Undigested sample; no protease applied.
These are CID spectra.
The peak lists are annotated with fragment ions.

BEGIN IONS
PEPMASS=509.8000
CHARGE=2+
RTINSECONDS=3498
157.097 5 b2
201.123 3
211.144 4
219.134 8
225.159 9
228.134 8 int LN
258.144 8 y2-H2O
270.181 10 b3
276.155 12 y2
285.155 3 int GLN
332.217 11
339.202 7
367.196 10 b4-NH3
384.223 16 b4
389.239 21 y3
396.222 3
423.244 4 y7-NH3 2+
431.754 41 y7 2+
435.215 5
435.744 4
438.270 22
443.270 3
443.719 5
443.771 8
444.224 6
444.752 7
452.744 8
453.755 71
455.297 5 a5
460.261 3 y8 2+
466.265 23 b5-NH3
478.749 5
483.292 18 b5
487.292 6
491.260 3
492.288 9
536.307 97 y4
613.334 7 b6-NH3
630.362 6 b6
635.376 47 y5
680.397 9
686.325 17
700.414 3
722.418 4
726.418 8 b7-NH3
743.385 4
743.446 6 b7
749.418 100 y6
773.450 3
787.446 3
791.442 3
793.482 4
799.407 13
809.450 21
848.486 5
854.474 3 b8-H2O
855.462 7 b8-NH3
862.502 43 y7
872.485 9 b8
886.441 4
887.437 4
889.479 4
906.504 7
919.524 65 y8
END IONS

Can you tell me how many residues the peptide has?
Peptide length = 9 residues.

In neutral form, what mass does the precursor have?
It comes to 1017.585 Da, via (m/z − 1.00728) × 2.

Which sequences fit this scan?
VGLNVFLEK
Match confidence: 99%

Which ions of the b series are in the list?
b2, b3, b4, b5, b6, b7 and b8.

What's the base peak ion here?
The peak at m/z 749.418 is assigned to y6, which represents the last 6 residues (NVFLEK), charge 1+.